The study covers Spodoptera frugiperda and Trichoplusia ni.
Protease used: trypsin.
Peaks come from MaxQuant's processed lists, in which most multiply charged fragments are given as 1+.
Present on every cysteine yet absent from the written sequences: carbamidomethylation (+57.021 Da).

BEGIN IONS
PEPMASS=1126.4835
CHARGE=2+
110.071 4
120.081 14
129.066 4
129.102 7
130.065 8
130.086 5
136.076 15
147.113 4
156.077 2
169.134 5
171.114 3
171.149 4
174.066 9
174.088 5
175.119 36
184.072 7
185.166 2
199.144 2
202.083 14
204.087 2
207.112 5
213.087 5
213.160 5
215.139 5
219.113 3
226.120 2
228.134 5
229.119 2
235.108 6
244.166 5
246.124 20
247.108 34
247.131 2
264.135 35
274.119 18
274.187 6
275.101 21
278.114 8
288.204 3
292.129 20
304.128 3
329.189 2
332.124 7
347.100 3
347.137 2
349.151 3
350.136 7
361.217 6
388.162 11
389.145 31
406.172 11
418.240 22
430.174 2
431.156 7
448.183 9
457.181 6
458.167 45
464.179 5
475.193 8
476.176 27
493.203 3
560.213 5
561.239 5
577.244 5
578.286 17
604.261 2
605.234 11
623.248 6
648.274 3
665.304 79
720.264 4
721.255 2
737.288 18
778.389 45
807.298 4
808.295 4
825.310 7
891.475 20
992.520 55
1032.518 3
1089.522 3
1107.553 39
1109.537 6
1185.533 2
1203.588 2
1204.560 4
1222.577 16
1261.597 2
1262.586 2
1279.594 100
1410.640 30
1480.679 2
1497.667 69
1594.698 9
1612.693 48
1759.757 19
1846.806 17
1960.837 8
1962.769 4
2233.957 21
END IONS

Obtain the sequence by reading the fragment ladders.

Precursor at m/z 1126.4835 and 2+, hence neutral mass 2250.952 Da.

y ladder, starting at 19.018 for water plus a proton, read from the C-terminus:
y1 175.119: +156.101 = R
y2 274.187: +99.068 = V
y3 361.217: +87.030 = S
y4 418.240: +57.023 = G
y6 665.304: +247.064 = a mass that would fit C(+57.02) + S
y7 778.389: +113.085 = L/I
y8 891.475: +113.086 = L/I
y9 992.520: +101.045 = T
y10 1107.553: +115.033 = D
y11 1222.577: +115.024 = D
y12 1279.594: +57.017 = G
y13 1410.640: +131.046 = M
y14 1497.667: +87.027 = S
y15 1612.693: +115.026 = D
y16 1759.757: +147.064 = F
y17 1846.806: +87.049 = S
y18 1960.837: +114.031 = N
Last y ion to MH+: 291.12 = a mass that would fit Q + Y

The b ladder begins at 1.007 (a proton) and is read from the N-terminus:
b2 292.129: +291.122 = a mass that would fit Q + Y
b3 406.172: +114.043 = N
b4 493.203: +87.031 = S

The steps fix [291.122 Da]NSFDSMGDDTLL[247.064 Da]GSVR, where a mass stands for residues that they leave open. L = Leu or Ile.

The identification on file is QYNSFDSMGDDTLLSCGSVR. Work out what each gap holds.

Gap 291.122 -> QY (291.122)
Gap 247.064 -> SC(cam) (247.063)
Calculated mass 2250.952 Da; observed 2250.952 Da.

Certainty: firm, 99%
Fragment ions:
mz,ion
120.081,imm(F)
136.076,imm(Y)
174.088,internal NS-28
175.119,y1
184.072,internal NS-18
202.083,internal NS
207.112,internal SF-28
215.139,internal TL
235.108,internal SF
264.135,a2
274.119,b2-18
274.187,y2
275.101,b2-17
278.114,internal YN
292.129,b2
332.124,internal SFD-18
349.151,internal NSF
350.136,internal SFD
361.217,y3
388.162,b3-18
389.145,b3-17
406.172,b3
418.240,y4
464.179,internal NSFD
475.193,b4-18
476.176,b4-17
493.203,b4
561.239,y5-17
623.248,b5-17
648.274,y6-17
665.304,y6
737.288,b6-18
778.389,y7
825.310,b7-17
891.475,y8
992.520,y9
1107.553,y10
1204.560,y11-18
1222.577,y11
1279.594,y12
1410.640,y13
1497.667,y14
1594.698,y15-18
1612.693,y15
1759.757,y16
1846.806,y17
1960.837,y18